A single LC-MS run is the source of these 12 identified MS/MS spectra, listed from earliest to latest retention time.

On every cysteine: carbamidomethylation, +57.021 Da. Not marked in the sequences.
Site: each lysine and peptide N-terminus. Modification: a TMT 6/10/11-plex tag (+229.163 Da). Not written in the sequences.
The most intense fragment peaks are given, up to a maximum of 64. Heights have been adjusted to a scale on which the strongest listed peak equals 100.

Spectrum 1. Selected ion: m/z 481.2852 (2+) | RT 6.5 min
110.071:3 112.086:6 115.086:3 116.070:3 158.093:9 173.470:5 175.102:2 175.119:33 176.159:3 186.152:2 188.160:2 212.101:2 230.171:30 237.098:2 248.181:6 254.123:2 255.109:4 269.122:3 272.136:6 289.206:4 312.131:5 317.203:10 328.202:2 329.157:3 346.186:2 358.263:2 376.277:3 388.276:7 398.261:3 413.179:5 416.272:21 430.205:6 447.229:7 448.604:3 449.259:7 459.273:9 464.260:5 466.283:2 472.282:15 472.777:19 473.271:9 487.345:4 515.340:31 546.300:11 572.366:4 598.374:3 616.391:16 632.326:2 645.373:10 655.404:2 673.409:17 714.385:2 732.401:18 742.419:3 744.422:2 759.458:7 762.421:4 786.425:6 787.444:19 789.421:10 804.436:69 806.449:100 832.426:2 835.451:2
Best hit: SVVTGNR, probability 99%
Labelled peaks:
immonium R-NH3: 112.086
y1-NH3: 158.093
y1: 175.119
intact tag: 230.171
y2-NH3: 272.136
a1: 289.206
b1: 317.203
y3-NH3: 329.157
y3: 346.186
a2: 388.276
b2-H2O: 398.261
b2: 416.272
y4-NH3: 430.205
y4: 447.229
precursor-H2O^2: 472.282
precursor-NH3^2: 472.777
a3: 487.345
b3: 515.340
y5: 546.300
b4-H2O: 598.374
b4: 616.391
y6: 645.373
b5-H2O: 655.404
b5: 673.409
a6: 759.458
b6: 787.444

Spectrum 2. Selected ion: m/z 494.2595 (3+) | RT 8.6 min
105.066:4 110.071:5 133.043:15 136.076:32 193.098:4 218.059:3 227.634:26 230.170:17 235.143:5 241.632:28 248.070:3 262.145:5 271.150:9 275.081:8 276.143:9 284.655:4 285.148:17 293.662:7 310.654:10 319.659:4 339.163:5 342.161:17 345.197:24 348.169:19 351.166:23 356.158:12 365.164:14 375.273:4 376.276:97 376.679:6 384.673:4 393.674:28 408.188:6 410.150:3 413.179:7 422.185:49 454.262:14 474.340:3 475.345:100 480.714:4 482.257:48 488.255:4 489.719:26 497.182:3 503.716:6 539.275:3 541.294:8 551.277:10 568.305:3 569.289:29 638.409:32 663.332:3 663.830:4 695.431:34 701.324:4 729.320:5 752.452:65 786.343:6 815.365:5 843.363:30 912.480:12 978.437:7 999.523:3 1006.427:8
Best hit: DHSCGGYVK, probability 99%
Labelled peaks:
immonium H: 110.071
immonium C(cam): 133.043
immonium Y: 136.076
int CG: 218.059
intact tag: 230.170
b2^2: 241.632
int SC: 248.070
int CGG: 275.081
b3-H2O^2: 276.143
b3^2: 285.148
b1: 345.197
b4-H2O^2: 356.158
b4^2: 365.164
y1: 376.276
b5-H2O^2: 384.673
b5^2: 393.674
b6-H2O^2: 413.179
b6^2: 422.185
a2: 454.262
y2: 475.345
b2: 482.257
precursor-H2O^3: 488.255
b7^2: 503.716
a3: 541.294
b3-H2O: 551.277
b3: 569.289
y3: 638.409
y4: 695.431
a4: 701.324
b4: 729.320
y5: 752.452
b5: 786.343
a6: 815.365
b6: 843.363
y6: 912.480
a7: 978.437
y7: 999.523
b7: 1006.427

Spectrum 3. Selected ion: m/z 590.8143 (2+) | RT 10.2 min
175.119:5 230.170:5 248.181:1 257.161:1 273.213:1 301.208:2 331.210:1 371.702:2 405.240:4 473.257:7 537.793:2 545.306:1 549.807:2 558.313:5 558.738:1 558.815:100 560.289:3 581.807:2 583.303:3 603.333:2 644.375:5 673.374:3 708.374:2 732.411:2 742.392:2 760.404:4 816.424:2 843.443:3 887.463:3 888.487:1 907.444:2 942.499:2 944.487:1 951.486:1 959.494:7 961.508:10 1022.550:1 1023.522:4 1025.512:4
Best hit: AGDSLSM(+15.99)VR, probability 99%
Labelled peaks:
y1: 175.119
intact tag: 230.170
y2-NH3: 257.161
a1: 273.213
b1: 301.208
b3: 473.257
precursor-CH4SO^2: 558.815
b4: 560.289
precursor-H2O^2: 581.807
y5-H2O: 603.333
y6-CH4SO: 644.375
b5: 673.374
y6: 708.374
a6: 732.411
b6-H2O: 742.392
b6: 760.404
y8-CH4SO: 816.424
b7-CH4SO: 843.443
b7: 907.444

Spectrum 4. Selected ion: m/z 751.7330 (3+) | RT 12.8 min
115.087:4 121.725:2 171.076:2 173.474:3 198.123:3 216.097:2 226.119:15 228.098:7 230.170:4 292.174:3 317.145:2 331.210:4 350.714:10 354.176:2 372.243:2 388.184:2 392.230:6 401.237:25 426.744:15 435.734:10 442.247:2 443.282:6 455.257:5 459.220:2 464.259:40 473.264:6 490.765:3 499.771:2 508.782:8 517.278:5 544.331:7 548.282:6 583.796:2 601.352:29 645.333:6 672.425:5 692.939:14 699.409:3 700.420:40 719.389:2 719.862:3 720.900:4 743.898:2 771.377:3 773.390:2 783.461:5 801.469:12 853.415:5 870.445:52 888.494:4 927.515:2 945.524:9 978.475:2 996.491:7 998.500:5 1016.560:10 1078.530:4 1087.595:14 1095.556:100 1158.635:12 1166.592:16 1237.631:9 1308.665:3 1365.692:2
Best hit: AAATGVTSGAAAPQPQQGEGRV, probability 99%
Labelled peaks:
int PQ-CO: 198.123
int SGA: 216.097
int PQ: 226.119
intact tag: 230.170
int TSGA: 317.145
y3: 331.210
int QPQ: 354.176
b2: 372.243
b3: 443.282
y5: 517.278
b4: 544.331
y10^2: 548.282
y11^2: 583.796
b5: 601.352
y6: 645.333
a6: 672.425
b6: 700.420
y7: 773.390
b7-H2O: 783.461
b7: 801.469
y8-NH3: 853.415
y8: 870.445
b8: 888.494
b9-H2O: 927.515
b9: 945.524
y9: 998.500
b10: 1016.560
y10-NH3: 1078.530
b11: 1087.595
y10: 1095.556
b12: 1158.635
y11: 1166.592
y12: 1237.631
y13: 1308.665
y14: 1365.692

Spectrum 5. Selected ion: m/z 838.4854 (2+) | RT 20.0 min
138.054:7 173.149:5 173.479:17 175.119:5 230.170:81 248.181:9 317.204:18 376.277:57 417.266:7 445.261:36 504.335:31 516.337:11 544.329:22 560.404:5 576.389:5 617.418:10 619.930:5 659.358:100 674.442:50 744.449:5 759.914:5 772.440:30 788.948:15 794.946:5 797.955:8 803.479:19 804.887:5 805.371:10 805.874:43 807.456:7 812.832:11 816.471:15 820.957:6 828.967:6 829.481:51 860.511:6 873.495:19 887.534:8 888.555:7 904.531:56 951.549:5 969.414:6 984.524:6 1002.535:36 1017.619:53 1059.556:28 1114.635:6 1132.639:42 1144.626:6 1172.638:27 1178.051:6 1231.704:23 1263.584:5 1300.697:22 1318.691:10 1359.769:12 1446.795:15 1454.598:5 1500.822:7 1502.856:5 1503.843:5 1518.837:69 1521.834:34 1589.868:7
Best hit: SQVDITEGIQK, probability 99%
Labelled peaks:
intact tag: 230.170
b1: 317.204
y1: 376.277
a2: 417.266
b2: 445.261
y2: 504.335
a3: 516.337
b3: 544.329
y3: 617.418
b4: 659.358
y4: 674.442
a5: 744.449
b5: 772.440
y5: 803.479
precursor-H2O^2: 829.481
b6: 873.495
y6: 904.531
b7-H2O: 984.524
b7: 1002.535
y7: 1017.619
b8: 1059.556
y8-H2O: 1114.635
y8: 1132.639
b9: 1172.638
y9: 1231.704
b10: 1300.697
y10: 1359.769

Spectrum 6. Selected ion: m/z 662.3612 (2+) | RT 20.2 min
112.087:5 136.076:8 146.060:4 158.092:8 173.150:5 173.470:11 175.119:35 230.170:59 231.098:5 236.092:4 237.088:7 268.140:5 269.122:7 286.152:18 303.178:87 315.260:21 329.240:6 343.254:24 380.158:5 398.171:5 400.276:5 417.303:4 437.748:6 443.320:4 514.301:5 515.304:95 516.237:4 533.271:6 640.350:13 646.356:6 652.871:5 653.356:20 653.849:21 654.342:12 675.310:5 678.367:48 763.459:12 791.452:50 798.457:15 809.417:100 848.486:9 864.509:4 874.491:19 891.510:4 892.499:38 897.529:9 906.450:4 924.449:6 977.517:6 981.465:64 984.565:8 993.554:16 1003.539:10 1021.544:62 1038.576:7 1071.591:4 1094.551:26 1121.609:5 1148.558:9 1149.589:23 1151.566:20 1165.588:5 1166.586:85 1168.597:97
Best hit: IGDYLTEQR, probability 99%
Labelled peaks:
immonium R-NH3: 112.087
immonium Y: 136.076
y1-NH3: 158.092
y1: 175.119
intact tag: 230.170
int TE: 231.098
y2-NH3: 286.152
y2: 303.178
a1: 315.260
b1: 343.254
b2: 400.276
b3: 515.304
y4-NH3: 516.237
y4: 533.271
y5: 646.356
precursor-H2O^2: 653.356
precursor-NH3^2: 653.849
b4: 678.367
a5: 763.459
b5: 791.452
y6: 809.417
a6: 864.509
b6-H2O: 874.491
b6: 892.499
y7: 924.449
y8: 981.465
a7: 993.554
b7-H2O: 1003.539
b7: 1021.544

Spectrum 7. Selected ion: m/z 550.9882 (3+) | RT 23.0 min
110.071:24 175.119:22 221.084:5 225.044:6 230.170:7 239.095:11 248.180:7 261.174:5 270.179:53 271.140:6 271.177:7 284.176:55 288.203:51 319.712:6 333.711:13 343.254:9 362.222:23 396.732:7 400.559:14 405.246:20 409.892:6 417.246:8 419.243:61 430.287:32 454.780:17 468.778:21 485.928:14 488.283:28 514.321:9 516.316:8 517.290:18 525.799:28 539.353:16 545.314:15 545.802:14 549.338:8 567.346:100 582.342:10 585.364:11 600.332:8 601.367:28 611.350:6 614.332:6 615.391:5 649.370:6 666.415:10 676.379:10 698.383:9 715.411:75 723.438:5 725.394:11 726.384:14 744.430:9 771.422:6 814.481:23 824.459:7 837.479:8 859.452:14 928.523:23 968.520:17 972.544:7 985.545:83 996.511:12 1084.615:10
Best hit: LSHVGNVNLAELR, probability 99%
Labelled peaks:
immonium H: 110.071
y1: 175.119
intact tag: 230.170
int VGN: 271.140
y2-NH3: 271.177
b3^2: 284.176
y2: 288.203
b4^2: 333.711
b1: 343.254
b5^2: 362.222
y3: 417.246
b6^2: 419.243
b2: 430.287
b7^2: 468.778
y4: 488.283
b8-NH3^2: 517.290
b8^2: 525.799
a3: 539.353
precursor-NH3^3: 545.314
b3-H2O: 549.338
b3: 567.346
b9^2: 582.342
y5: 601.367
b4: 666.415
y6-NH3: 698.383
y6: 715.411
b5: 723.438
y7: 814.481
b6: 837.479
y8: 928.523
y9-NH3: 968.520
y9: 985.545
y10: 1084.615

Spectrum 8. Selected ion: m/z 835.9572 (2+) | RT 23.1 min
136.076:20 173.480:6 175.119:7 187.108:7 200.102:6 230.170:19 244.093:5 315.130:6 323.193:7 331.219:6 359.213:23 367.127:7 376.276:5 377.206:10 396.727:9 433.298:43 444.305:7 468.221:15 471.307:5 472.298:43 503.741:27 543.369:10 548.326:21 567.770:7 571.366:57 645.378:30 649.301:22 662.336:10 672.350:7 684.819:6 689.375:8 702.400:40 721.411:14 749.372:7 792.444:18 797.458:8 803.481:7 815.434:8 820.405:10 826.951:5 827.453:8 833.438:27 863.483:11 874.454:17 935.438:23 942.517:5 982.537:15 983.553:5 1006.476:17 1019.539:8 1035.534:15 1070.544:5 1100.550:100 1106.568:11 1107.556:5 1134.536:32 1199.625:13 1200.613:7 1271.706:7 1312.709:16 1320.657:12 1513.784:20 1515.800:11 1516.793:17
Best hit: ELVPEGQPGNVFR, probability 99%
Labelled peaks:
y1: 175.119
intact tag: 230.170
int EGQ: 315.130
a1: 331.219
b1: 359.213
a2: 444.305
b2: 472.298
a3: 543.369
b3: 571.366
y6-NH3: 672.350
y6: 689.375
b5: 797.458
precursor-H2O^2: 826.951
precursor-H2O^2 iso1: 827.453
y8: 874.454
b7: 982.537
y10: 1100.550
y11: 1199.625
y12: 1312.709

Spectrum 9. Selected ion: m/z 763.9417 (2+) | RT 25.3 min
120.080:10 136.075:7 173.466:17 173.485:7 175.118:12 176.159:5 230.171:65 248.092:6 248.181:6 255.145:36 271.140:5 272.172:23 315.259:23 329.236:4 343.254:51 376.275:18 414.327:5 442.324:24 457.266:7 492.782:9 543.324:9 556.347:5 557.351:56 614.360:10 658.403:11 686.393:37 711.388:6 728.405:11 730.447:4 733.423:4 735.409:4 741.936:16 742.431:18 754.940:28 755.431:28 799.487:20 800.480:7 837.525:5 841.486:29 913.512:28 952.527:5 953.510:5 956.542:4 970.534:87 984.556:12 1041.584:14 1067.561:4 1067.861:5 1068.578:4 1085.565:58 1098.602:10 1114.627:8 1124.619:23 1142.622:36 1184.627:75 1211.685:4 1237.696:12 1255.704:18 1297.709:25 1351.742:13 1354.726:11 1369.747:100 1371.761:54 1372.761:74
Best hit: LVDELNAGTIPR, probability 99%
Labelled peaks:
y1: 175.118
intact tag: 230.171
y2-NH3: 255.145
y2: 272.172
a1: 315.259
b1: 343.254
a2: 414.327
b2: 442.324
y5: 543.324
b3: 557.351
y6: 614.360
b4: 686.393
y7-NH3: 711.388
y7: 728.405
precursor-H2O^2: 754.940
precursor-NH3^2: 755.431
b5: 799.487
y8: 841.486
b6: 913.512
y9-H2O: 952.527
y9-NH3: 953.510
y9: 970.534
b7: 984.556
b8: 1041.584
y10-H2O: 1067.561
y10: 1085.565
a9: 1114.627
b9-H2O: 1124.619
b9: 1142.622
y11: 1184.627
b10-H2O: 1237.696
b10: 1255.704

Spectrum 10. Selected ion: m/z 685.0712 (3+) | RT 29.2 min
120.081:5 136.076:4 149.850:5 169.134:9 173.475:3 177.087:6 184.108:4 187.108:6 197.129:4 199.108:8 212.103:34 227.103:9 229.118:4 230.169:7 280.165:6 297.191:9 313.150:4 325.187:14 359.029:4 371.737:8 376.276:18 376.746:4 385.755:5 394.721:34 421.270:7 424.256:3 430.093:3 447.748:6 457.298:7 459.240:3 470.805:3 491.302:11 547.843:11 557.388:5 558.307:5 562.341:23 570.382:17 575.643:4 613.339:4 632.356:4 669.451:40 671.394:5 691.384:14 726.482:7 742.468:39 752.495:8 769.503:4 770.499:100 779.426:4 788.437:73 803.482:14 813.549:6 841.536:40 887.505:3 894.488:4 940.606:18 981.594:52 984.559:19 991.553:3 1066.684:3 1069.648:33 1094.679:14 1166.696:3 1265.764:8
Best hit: LTLQGVVEPVPEADK, probability 99%
Labelled peaks:
int PV-CO: 169.134
int PV: 197.129
int EP-CO: 199.108
int EP: 227.103
int VE: 229.118
intact tag: 230.169
y1: 376.276
y5^2: 394.721
y2: 491.302
b3: 557.388
y3: 562.341
y4: 691.384
b5: 742.468
y5: 788.437
b6: 841.536
y6: 887.505
b7: 940.606
y7: 984.559
b8: 1069.648
b9: 1166.696
b10: 1265.764

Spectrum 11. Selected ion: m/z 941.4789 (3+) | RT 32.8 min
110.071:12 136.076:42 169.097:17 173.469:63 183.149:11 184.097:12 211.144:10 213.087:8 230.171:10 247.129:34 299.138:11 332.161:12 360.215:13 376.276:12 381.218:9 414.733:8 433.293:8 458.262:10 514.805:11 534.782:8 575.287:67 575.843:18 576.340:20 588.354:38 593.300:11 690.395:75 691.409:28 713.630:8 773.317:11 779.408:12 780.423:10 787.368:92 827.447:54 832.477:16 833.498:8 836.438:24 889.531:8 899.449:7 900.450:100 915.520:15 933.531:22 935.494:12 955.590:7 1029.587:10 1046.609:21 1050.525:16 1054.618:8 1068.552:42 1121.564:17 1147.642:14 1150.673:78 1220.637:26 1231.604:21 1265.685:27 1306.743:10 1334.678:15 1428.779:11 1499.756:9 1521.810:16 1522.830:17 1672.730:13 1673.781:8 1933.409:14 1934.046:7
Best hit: TEDPDLPAYYYDPLIHPIAAYR, probability 90%
Labelled peaks:
immonium H: 110.071
immonium Y: 136.076
int PA: 169.097
int LP-CO: 183.149
int LP: 211.144
int DP: 213.087
intact tag: 230.171
int PAY: 332.161
b3: 575.287
y10^2: 575.843
y10^2 iso1: 576.340
y6: 690.395
int PAYYYD: 773.317
b5: 787.368
y7: 827.447
b6: 900.450
precursor-H2O^3: 935.494
b8-H2O: 1050.525
b8: 1068.552
y10: 1150.673
b9: 1231.604
y11: 1265.685
y12: 1428.779
b12: 1672.730

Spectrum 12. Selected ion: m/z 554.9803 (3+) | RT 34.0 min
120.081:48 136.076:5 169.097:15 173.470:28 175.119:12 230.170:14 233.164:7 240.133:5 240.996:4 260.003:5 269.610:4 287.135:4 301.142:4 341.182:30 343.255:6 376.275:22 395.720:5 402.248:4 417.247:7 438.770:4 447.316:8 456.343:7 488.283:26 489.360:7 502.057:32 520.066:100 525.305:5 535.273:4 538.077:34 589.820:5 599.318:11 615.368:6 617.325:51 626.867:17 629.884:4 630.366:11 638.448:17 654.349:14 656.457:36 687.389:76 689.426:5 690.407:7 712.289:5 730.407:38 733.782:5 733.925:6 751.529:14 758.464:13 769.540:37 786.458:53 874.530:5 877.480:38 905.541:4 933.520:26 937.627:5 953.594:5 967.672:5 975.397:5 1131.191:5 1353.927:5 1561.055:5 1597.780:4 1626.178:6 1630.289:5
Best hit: ITGEGVFLEALER, probability 99%
Labelled peaks:
immonium F: 120.081
y1: 175.119
intact tag: 230.170
y2-NH3: 287.135
b1: 343.255
y3: 417.247
y4: 488.283
y5-H2O: 599.318
y5: 617.325
b4: 630.366
b5: 687.389
y6: 730.407
a6: 758.464
b6: 786.458
y7: 877.480
b7: 933.520

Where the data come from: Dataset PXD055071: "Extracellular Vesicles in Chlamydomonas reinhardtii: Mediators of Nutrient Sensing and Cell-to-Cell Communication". Sample from Chlamydomonas reinhardtii. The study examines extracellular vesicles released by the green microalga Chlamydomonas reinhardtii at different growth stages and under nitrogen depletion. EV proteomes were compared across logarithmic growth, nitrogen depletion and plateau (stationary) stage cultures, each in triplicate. Experimental condition: material: extracellular vesicles from culture medium. Proteins were cut into peptides with trypsin. The mass spectrometer used was Orbitrap Fusion, with HCD as the fragmentation method.